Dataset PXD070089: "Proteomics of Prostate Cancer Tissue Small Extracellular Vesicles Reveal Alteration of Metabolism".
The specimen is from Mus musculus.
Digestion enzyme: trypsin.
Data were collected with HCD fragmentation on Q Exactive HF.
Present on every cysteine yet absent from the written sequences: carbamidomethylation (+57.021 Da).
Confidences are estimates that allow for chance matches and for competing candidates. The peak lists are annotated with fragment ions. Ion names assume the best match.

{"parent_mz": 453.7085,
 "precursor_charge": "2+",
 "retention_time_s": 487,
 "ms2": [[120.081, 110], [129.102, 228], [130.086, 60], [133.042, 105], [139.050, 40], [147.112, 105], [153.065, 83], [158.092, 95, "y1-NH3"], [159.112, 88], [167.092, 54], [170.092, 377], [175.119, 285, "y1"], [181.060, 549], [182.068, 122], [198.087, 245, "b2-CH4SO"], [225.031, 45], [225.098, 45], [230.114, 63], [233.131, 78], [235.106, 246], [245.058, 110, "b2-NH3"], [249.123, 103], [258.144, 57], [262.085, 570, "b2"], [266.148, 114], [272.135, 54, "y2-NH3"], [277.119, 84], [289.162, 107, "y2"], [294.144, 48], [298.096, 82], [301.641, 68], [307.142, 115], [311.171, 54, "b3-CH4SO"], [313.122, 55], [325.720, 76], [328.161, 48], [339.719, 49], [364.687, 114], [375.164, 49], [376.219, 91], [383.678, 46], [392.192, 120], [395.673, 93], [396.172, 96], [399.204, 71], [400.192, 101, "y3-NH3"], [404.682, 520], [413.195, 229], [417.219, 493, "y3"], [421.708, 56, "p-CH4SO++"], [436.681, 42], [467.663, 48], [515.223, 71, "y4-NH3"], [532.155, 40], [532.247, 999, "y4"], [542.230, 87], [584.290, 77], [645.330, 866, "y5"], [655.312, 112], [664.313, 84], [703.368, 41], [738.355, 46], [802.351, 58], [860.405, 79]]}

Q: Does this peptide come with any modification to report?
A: Yes, this peptide has oxidation on M2.

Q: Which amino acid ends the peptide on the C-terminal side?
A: R = arginine.

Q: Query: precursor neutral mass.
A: 905.402 Da. Working: subtract the proton mass 1.00728 from the m/z, then multiply by 2.

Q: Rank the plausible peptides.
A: NM[Oxidation]IDQNR
P(correct): 99%

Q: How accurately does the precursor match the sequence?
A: Theoretical m/z = 453.7085, thus error = -0.1 ppm.